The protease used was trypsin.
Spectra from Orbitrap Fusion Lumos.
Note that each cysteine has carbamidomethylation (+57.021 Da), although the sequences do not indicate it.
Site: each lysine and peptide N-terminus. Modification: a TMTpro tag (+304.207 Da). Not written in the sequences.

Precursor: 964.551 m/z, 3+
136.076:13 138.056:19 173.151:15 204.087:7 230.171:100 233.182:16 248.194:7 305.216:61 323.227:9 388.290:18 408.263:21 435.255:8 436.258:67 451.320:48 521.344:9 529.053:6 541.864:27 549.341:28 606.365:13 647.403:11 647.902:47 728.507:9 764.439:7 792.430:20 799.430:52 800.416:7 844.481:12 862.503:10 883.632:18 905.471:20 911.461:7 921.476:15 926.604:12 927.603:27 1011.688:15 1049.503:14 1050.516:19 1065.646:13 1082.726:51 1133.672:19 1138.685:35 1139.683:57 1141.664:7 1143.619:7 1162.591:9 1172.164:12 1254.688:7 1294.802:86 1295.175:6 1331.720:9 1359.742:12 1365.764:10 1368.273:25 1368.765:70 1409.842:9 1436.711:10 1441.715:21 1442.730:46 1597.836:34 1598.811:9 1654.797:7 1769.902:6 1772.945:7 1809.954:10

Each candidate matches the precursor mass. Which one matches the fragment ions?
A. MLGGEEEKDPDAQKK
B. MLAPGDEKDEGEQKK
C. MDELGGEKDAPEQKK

Chosen: A (MLGGEEEKDPDAQKK). The b and y ions that match come to 19 for A, 6 for B and 5 for C.

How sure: 99%
Labelled peaks:
- cleaved tag, 305.22
- a1, 408.26
- b1, 436.26
- y1, 451.32
- a2, 521.34
- y4 2+, 541.86
- b2, 549.34
- b3, 606.37
- y6 2+, 647.90
- a5, 764.44
- b5, 792.43
- b9 2+, 799.43
- y2, 883.63
- b11 2+, 905.47
- b6, 921.48
- y3, 1011.69
- b7, 1050.52
- y4, 1082.73
- y13 2+, 1172.16
- y6, 1294.80
- y7, 1409.84
- b9, 1597.84
- b11, 1809.95